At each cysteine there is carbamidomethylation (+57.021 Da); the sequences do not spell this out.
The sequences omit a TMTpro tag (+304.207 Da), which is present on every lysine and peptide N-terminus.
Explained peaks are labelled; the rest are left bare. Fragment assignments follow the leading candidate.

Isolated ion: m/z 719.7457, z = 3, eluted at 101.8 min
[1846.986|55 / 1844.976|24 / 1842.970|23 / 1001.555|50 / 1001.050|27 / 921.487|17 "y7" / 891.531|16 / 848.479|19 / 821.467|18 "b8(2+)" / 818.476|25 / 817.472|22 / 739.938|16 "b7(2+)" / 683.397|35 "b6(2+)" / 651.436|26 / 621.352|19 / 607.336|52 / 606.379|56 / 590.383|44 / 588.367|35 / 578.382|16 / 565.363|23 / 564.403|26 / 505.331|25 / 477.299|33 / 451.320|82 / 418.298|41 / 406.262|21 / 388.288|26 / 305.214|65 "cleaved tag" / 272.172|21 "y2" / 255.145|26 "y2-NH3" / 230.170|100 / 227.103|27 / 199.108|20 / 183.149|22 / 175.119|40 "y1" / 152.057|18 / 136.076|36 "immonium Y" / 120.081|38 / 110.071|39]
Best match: QKELEEIYMLPR, 99%
Mods: only the fixed ones
Formula: C85[13C]14H163N19[15N]4O27S
Calculated mass: 2156.2161 Da
Error: -0.4 ppm
Intensity explained: 21%
Bond coverage: 6 of 11
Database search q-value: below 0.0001
Residues whose order the peaks leave open: Q1-E5, M9-L10

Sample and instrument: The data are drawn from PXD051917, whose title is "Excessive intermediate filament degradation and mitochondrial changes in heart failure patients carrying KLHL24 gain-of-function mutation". Sample species: Homo sapiens. Digestion enzyme: trypsin. Setup: Orbitrap Exploris 480, HCD.